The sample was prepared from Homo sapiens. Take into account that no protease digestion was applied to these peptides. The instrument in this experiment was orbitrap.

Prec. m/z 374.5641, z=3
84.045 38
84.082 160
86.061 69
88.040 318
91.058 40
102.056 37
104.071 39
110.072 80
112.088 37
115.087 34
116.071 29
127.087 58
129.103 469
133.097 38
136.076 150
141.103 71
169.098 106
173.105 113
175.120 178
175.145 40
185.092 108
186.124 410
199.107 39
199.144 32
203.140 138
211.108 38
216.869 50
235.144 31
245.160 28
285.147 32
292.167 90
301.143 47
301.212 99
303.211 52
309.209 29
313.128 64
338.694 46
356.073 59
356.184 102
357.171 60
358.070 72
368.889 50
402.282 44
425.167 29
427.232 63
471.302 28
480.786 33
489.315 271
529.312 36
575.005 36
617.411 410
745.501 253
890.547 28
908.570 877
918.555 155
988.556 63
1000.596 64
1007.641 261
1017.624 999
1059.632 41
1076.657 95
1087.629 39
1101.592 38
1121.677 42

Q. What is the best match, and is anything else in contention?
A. NVYKKSVKR (0.99)

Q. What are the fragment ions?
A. {"y1 +R": 175.120, "y2 +K": 303.211, "y3 +V": 402.282, "y4 +S": 489.315, "y4++": 245.160, "y5 +K": 617.411, "y5++": 309.209, "y6 +K": 745.501, "y7 +Y": 908.570, "y8 +V": 1007.641, "y4-H2O": 471.302, "y7-H2O": 890.547, "a2": 186.124, "p-NH3+++": 368.889, "p": 1121.677, "imm. K-NH3": 84.082, "imm. R-NH3": 112.088, "imm. Y": 136.076}

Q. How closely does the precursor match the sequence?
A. theoretical_mz=374.5645; error=-1.1 ppm.